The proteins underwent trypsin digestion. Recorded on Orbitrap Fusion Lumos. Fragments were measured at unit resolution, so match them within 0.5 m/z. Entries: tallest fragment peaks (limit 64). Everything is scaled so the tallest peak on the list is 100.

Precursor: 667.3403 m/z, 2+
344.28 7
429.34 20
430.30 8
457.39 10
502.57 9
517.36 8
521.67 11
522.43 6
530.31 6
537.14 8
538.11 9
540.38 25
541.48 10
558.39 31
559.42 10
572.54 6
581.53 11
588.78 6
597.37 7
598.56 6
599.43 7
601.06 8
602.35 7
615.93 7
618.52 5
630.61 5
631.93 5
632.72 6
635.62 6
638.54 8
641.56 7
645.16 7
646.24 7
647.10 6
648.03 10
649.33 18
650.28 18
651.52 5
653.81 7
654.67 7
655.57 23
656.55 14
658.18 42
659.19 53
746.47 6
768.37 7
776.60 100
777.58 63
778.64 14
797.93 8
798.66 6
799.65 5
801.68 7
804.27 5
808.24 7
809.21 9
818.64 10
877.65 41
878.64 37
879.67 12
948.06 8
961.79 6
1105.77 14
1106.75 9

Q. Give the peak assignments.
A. 344.28 [b3]; 429.34 [a4]; 457.39 [b4]; 517.36 [y4-H2O]; 540.38 [b5-H2O]; 541.48 [b5-H2O iso1]; 558.39 [b5]; 559.42 [b5 iso1]; 655.57 [b6]; 658.18 [parent-H2O++]; 776.60 [y7]; 777.58 [y7 iso1]; 877.65 [y8]; 1105.77 [y10]; 1106.75 [y10 iso1]

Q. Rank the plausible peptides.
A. VEDITPSGFNVR (very high, 99%)